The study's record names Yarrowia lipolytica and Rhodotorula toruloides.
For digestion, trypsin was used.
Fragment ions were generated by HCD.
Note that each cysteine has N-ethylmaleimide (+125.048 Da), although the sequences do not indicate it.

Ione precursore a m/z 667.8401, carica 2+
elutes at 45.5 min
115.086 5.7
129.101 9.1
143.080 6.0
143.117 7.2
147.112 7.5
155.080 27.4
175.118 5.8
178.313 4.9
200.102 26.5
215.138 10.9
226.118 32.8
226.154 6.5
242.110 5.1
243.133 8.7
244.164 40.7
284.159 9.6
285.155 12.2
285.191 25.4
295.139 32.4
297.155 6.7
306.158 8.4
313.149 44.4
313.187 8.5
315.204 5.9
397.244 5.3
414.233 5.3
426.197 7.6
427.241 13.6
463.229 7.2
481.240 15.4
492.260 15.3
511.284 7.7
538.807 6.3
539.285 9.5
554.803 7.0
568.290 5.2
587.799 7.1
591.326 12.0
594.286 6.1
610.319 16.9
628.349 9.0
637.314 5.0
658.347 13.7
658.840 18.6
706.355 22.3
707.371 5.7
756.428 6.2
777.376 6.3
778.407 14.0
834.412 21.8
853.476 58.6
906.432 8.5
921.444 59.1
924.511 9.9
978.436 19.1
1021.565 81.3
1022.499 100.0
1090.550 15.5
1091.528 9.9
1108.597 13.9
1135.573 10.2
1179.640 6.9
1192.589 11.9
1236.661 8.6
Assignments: 175.118: y1; 306.158: y2; 492.260: y4; 591.326: y5; 706.355: y6; 834.412: y7; 921.444: y8; 1022.499: y9; 1135.573: y10; 568.290: y10(2+); 1192.589: y11; 143.080: b2; 200.102: b3; 313.187: b4; 414.233: b5; 587.799: y11-18(2+); 115.086: a2; 285.191: a4; 658.840: prec-18(2+)
Proposed sequence: AAGLTSQDVSVMR
Match confidence: 99%
Next best: n/a
PTMs: none
Chemical formula: C54H95N17O20S
Calculated monoisotopic mass: 1333.6660 Da
Share of listed intensity explained: 36%
Observed mass: 1333.666 Da
Cleavage: one end was not made by the enzyme